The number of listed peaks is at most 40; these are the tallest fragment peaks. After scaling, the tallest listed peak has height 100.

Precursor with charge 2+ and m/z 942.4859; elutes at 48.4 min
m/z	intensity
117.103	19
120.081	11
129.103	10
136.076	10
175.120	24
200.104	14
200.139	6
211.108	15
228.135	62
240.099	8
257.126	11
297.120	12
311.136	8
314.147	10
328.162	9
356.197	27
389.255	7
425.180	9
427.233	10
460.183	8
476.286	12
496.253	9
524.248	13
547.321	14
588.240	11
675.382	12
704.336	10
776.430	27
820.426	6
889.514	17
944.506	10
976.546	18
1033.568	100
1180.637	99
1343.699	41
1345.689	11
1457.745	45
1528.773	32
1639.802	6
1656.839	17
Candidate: VQQANYFGSLTQASTIR
Assignment confidence: confident
Matched intensity: 85%; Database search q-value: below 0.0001
Ion assignments:
120.08 F immonium
136.08 Y immonium
175.12 y1
200.10 int. QA
200.14 a2
211.11 b2-NH3
228.14 b2
257.13 int. QQ
314.15 int. QAN
328.16 int. QQA
356.20 b3
389.26 y3
427.23 b4
476.29 y4
524.25 b5-NH3
547.32 y5
675.38 y6
704.34 b6
776.43 y7
889.51 y8
976.55 y9
1033.57 y10
1180.64 y11
1343.70 y12
1457.75 y13
1528.77 y14
1639.80 y15-NH3
1656.84 y15

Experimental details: The peptides result from digestion with trypsin. Fragmentation was done with HCD.